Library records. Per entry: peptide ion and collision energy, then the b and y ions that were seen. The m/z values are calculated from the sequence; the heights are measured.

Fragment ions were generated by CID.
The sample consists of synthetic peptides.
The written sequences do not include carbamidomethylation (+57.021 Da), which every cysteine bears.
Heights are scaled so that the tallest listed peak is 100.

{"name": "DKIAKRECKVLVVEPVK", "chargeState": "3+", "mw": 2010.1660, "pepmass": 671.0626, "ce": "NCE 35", "mz": [244.129, 246.181, 286.176, 335.710, 343.234, 357.213, 392.252, 421.248, 428.250, 472.277, 501.263, 505.834, 556.345, 565.311, 571.345, 585.849, 614.845, 650.371, 712.446, 720.921, 728.421, 770.456, 783.497, 792.469, 827.987, 834.977, 841.489, 882.566, 883.503, 884.529, 933.037, 948.577, 1001.520, 1010.661, 1129.615], "intensity": [10, 3, 1, 1, 28, 9, 3, 3, 5, 6, 8, 3, 22, 26, 19, 17, 39, 22, 10, 20, 18, 28, 45, 15, 100, 78, 16, 21, 30, 100, 39, 3, 3, 5, 2], "annotation": ["b2", "y2", "y5++", "y6++", "y3", "b3", "y7++", "b7++", "b4", "y4", "b8++", "y9++", "b5", "b9++", "y5", "y10++", "b10++", "y11++", "b6", "b12++", "y12++", "b13++", "y7", "y13++", "y14++", "b14++", "b7", "y8", "b15++", "y15++", "b16++", "y16++", "b8", "y9", "b9"]}

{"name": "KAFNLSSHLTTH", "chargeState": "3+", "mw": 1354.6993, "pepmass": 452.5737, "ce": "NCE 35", "mz": [156.077, 200.139, 257.124, 304.661, 348.177, 358.172, 374.703, 391.693, 443.233, 461.251, 471.256, 499.775, 505.257, 550.298, 574.335, 578.791, 600.822, 608.315, 614.309, 661.367, 695.347, 748.399, 782.379, 885.458, 895.463, 1009.506], "intensity": [13, 2, 3, 13, 6, 10, 2, 7, 8, 1, 14, 8, 11, 3, 11, 28, 10, 6, 100, 2, 7, 4, 8, 1, 2, 2], "annotation": ["y1", "b2", "y2", "y5++", "y6++", "y3", "b7++", "y7++", "b8++", "b4", "y4", "b9++", "y9++", "b10++", "b5", "y10++", "b11++", "y5", "y11++", "b6", "y6", "b7", "y7", "b8", "y8", "y9"]}

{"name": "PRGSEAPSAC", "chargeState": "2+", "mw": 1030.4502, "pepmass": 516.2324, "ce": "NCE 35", "mz": [179.048, 250.086, 254.161, 337.118, 348.177, 391.693, 398.215, 427.212, 434.170, 505.208, 527.257, 598.294, 695.347, 778.304, 782.379, 853.416], "intensity": [33, 13, 2, 3, 3, 4, 2, 15, 74, 11, 13, 100, 6, 2, 17, 93], "annotation": ["y1", "y2", "b2", "y3", "b7++", "b8++", "b4", "b9++", "y4", "y5", "b5", "b6", "b7", "y8", "b8", "b9"]}

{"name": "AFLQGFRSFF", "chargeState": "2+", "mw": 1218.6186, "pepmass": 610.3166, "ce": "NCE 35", "mz": [219.113, 313.155, 332.197, 400.187, 410.727, 444.722, 454.243, 460.255, 501.264, 517.277, 527.777, 556.288, 664.345, 703.356, 760.378, 820.446, 888.436, 907.478, 1001.520, 1054.547], "intensity": [15, 7, 18, 9, 2, 14, 8, 14, 91, 19, 100, 28, 16, 24, 86, 29, 48, 31, 21, 51], "annotation": ["b2", "y2", "b3", "y3", "b7++", "y7++", "b8++", "b4", "y8++", "b5", "b9++", "y4", "b6", "y5", "y6", "b7", "y7", "b8", "y8", "b9"]}

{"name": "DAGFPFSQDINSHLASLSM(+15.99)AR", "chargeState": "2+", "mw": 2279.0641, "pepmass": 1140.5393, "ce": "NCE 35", "mz": [393.191, 480.223, 593.308, 635.282, 680.340, 751.377, 800.873, 823.402, 850.373, 864.461, 896.936, 900.931, 945.462, 965.400, 1001.520, 1018.997, 1047.507, 1053.484, 1078.484, 1083.026, 1088.552, 1202.595, 1279.559, 1315.679, 1416.618, 1430.706, 1529.702, 1558.764, 1600.739, 1645.796, 1687.771, 1792.865, 1800.855, 1887.887, 1889.917], "intensity": [1, 7, 5, 2, 16, 16, 6, 7, 3, 12, 1, 1, 100, 5, 12, 10, 22, 1, 7, 68, 23, 19, 3, 15, 10, 12, 13, 5, 16, 6, 3, 1, 5, 2, 6], "annotation": ["y3", "y4", "y5", "b6", "y6", "y7", "b15++", "y15++", "b8", "y8", "y16++", "b17++", "y17++", "b9", "y9", "y18++", "y19++", "b20++", "b10", "y20++", "y10", "y11", "b12", "y12", "b13", "y13", "b14", "y14", "b15", "y15", "b16", "y16", "b17", "b18", "y17"]}

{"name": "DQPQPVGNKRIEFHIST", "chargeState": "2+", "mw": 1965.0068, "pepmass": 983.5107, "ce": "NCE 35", "mz": [457.241, 604.309, 749.412, 813.442, 823.924, 846.436, 861.968, 880.466, 923.982, 925.997, 1002.537, 1120.586, 1130.632, 1233.670, 1244.675, 1301.696, 1362.712, 1497.817, 1509.781, 1722.929], "intensity": [4, 4, 23, 9, 23, 4, 100, 70, 26, 57, 9, 4, 4, 4, 2, 13, 13, 32, 9, 4], "annotation": ["y4", "y5", "y13++", "y14++", "b14++", "y7", "y15++", "b15++", "b16++", "y16++", "y8", "b10", "y9", "b11", "y10", "y11", "b12", "y13", "b13", "y15"]}

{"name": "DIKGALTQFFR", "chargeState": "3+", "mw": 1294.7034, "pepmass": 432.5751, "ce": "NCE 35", "mz": [175.119, 229.118, 235.132, 299.161, 299.682, 322.187, 349.685, 357.213, 414.235, 469.256, 470.256, 485.272, 487.769, 534.303, 561.303, 597.314, 598.356, 698.362, 699.404, 827.462], "intensity": [3, 12, 9, 17, 10, 24, 72, 2, 51, 100, 32, 5, 13, 16, 3, 41, 46, 4, 15, 5], "annotation": ["y1", "b2", "y3++", "y4++", "b6++", "y2", "y5++", "b3", "b4", "y3", "y8++", "b5", "b9++", "y9++", "b10++", "y4", "b6", "y5", "b7", "b8"]}

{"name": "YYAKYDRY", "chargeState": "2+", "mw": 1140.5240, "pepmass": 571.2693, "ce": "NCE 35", "mz": [182.081, 327.134, 338.182, 345.168, 372.687, 398.171, 402.682, 408.206, 453.209, 480.732, 489.738, 526.266, 616.273, 689.329, 744.367, 804.356, 815.405, 960.457, 978.468], "intensity": [3, 37, 22, 1, 8, 12, 2, 37, 18, 21, 65, 9, 83, 6, 41, 11, 100, 5, 4], "annotation": ["y1", "b2", "y2", "b5++", "y5++", "b3", "b6++", "y6++", "y3", "b7++", "y7++", "b4", "y4", "b5", "y5", "b6", "y6", "b7", "y7"]}

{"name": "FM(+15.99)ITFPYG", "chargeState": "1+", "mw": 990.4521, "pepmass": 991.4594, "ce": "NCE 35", "mz": [295.111, 336.155, 408.195, 483.224, 509.243, 584.271, 656.311, 697.356, 753.364, 916.427], "intensity": [5, 10, 7, 14, 5, 11, 100, 26, 3, 18], "annotation": ["b2", "y3", "b3", "y4", "b4", "y5", "b5", "y6", "b6", "b7"]}